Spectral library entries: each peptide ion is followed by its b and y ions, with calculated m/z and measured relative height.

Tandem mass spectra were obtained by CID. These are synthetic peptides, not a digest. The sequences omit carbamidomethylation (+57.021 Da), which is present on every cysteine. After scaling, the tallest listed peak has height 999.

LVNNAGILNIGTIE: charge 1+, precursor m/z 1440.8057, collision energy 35
419.214 3 y4
441.246 3 b4
512.283 9 b5
532.298 12 y5
569.304 11 b6
646.341 35 y6
682.388 46 b7
759.425 104 y7
795.472 68 b8
872.509 27 y8
909.515 124 b9
929.530 68 y9
1000.567 41 y10
1022.599 724 b10
1079.621 61 b11
1114.610 27 y11
1180.668 177 b12
1228.653 85 y12
1293.753 999 b13
1327.722 2 y13

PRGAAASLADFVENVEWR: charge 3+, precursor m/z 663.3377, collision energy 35
227.132 63 b5^2
254.161 15 b2
262.651 17 b6^2
295.158 14 y4^2
306.167 14 b7^2
311.183 13 b3
352.180 8 y5^2
361.198 397 y2
382.220 34 b4
398.227 55 b9^2
453.257 55 b5
455.741 177 b10^2
466.235 57 y7^2
490.241 500 y3
524.294 67 b6
529.275 386 b11^2
539.769 158 y8^2
578.809 300 b12^2
589.309 214 y4
611.326 132 b7
632.801 157 y10^2
643.330 611 b13^2
689.344 30 y11^2
700.352 246 b14^2
703.352 331 y5
724.410 110 b8
749.886 754 b15^2
768.378 50 y13^2
795.447 165 b9
803.897 58 y14^2
814.407 999 b16^2
832.395 638 y6
839.415 42 y15^2
867.926 32 y16^2
907.447 452 b17^2
910.474 157 b10
931.463 232 y7
945.977 49 y17^2
1057.542 61 b11
1078.532 76 y8
1156.611 28 b12
1193.559 39 y9
1264.596 12 y10
1285.654 4 b13
1377.680 2 y11

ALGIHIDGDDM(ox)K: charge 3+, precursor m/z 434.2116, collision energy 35
147.113 3 y1
185.128 79 b2
205.091 1 y3^2
242.150 4 b3
262.605 5 y4^2
291.115 1 y5^2
294.148 19 y2
303.192 2 b6^2
348.629 2 y6^2
355.234 3 b4
360.706 6 b7^2
389.216 2 b8^2
405.171 7 y7^2
409.175 6 y3
446.730 3 b9^2
473.700 13 y8^2
492.293 7 b5
524.202 1 y4
530.242 52 y9^2
558.753 999 y10^2
577.761 2 b11^2
581.224 7 y5
605.377 2 b6
615.295 42 y11^2
696.250 7 y6
720.404 1 b7
777.425 1 b8
809.335 3 y7
892.452 1 b9
946.393 1 y8
1059.478 1 y9

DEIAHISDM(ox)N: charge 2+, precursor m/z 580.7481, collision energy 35
245.077 378 b2
280.096 182 y2
340.174 9 b6^2
358.161 200 b3
366.653 6 y6^2
395.123 253 y3
402.171 9 y7^2
429.198 104 b4
458.713 216 y8^2
482.155 283 y4
514.721 292 b9^2
523.235 81 y9^2
566.257 243 b5
595.239 133 y5
679.341 364 b6
732.298 247 y6
766.373 472 b7
803.335 525 y7
881.400 389 b8
916.419 389 y8
1028.435 999 b9

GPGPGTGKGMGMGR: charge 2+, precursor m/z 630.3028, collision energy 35
212.103 25 b3
232.140 22 y2
309.156 20 b4
355.185 9 b9^2
363.181 38 y3
366.177 62 b5
397.194 12 y8^2
420.202 85 y4
447.718 36 y9^2
449.216 116 b11^2
467.225 23 b6
476.229 37 y10^2
524.755 999 y11^2
543.247 45 b13^2
551.243 74 y5
553.266 760 y12^2
601.792 357 y13^2
608.264 556 y6
652.341 55 b8
709.363 33 b9
736.359 85 y7
793.381 322 y8
840.403 37 b10
894.428 92 y9
897.425 28 b11
951.450 63 y10
1028.465 26 b12
1048.503 108 y11
1085.487 41 b13
1105.524 120 y12

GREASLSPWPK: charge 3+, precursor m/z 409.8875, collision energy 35
147.113 18 y1
172.090 1 b3^2
207.608 8 b4^2
214.130 14 b2
244.166 47 y2
251.124 38 b5^2
264.152 287 y4^2
307.666 758 b6^2
307.668 758 y5^2
343.172 41 b3
351.182 999 b7^2
364.211 145 y6^2
414.210 19 b4
430.245 17 y3
443.245 9 y8^2
492.749 67 b9^2
501.242 142 b5
527.298 913 y4
541.275 65 b10^2
614.326 549 b6
614.330 549 y5
701.358 86 b7
727.414 16 y6
814.446 4 y7